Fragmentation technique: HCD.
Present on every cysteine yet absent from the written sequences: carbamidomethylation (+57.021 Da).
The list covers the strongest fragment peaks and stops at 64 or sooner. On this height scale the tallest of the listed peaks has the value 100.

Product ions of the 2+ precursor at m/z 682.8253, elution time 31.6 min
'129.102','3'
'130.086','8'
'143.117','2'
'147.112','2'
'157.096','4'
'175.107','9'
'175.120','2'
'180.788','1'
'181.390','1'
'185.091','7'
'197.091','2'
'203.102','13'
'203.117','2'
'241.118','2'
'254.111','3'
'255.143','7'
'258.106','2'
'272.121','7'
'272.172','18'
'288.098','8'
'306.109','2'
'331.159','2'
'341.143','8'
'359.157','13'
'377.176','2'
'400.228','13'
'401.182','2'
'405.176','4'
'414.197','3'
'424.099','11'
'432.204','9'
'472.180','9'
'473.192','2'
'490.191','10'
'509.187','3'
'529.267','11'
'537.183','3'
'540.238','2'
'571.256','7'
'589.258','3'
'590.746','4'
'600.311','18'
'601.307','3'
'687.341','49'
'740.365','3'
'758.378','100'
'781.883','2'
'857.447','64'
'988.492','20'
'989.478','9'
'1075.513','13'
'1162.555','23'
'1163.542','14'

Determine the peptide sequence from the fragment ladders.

The precursor ion at m/z 682.8253 carries charge 2+, so its neutral mass is 1363.636 Da.

Reading the y ions from the C-terminus, with water plus a proton (19.018) as the start:
y1 175.120: +156.102 = R
y2 272.172: +97.052 = P
y3 400.228: +128.056 = Q
y4 529.267: +129.039 = E
y5 600.311: +71.044 = A
y6 687.341: +87.030 = S
y7 758.378: +71.037 = A
y8 857.447: +99.069 = V
y9 988.492: +131.045 = M
y10 1075.513: +87.021 = S
y11 1162.555: +87.042 = S
Subtract the last y ion from the whole peptide (MH+): 202.09 = a gap that may be A + M, or T + T (this step gives no order)

That gives [gap 202.09]SSMVASAEQPR; these steps do not settle the rest.

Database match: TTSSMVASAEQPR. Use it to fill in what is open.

TT weighs 202.095, for the gap of 202.09.
Whole peptide: calculated 1363.640 Da, measured 1363.636.

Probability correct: 99%
Peak identities:
175.120 → y1
272.172 → y2
400.228 → y3
529.267 → y4
600.311 → y5
687.341 → y6
758.378 → y7
857.447 → y8
988.492 → y9
1075.513 → y10
1162.555 → y11
203.102 → b2
255.143 → y2-NH3
740.365 → y7-H2O
185.091 → b2-H2O
272.121 → b3-H2O
359.157 → b4-H2O
490.191 → b5-H2O
589.258 → b6-H2O
175.107 → a2
405.176 → int. SSMV